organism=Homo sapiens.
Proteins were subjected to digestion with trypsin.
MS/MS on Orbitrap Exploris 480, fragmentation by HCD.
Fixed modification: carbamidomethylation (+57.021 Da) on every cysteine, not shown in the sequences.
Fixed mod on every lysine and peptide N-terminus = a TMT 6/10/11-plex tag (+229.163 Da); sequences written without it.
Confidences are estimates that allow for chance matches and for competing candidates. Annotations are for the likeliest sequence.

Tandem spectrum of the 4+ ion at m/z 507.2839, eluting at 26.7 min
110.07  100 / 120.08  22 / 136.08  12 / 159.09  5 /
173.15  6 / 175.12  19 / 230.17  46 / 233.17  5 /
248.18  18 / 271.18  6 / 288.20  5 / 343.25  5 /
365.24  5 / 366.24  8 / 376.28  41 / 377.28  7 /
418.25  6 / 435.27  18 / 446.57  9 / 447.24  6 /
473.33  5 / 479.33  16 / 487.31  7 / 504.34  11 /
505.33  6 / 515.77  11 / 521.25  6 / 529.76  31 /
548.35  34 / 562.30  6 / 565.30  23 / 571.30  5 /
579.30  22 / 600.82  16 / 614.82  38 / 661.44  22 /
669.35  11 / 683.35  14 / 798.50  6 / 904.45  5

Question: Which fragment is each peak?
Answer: y1 = 175.12, y2 = 288.20, y3 = 435.27, y4 = 548.35, y5 = 661.44, y6 = 798.50, b3 = 579.30, b7^2 = 529.76, b9^2 = 614.82, b10^2 = 683.35, y2-NH3 = 271.18, y3-NH3 = 418.25, b7-NH3^2 = 521.25, a1 = 365.24, imm(H) = 110.07, imm(F) = 120.08, imm(Y) = 136.08, intact tag = 230.17

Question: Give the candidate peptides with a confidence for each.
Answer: YEGGREHVAHLLFLR [almost certain, 99%]

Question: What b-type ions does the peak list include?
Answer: b3, b7, b9 and b10.

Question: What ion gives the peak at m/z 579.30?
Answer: The m/z 579.30 peak is b3, meaning the first 3 residues (YEG), charge 1+.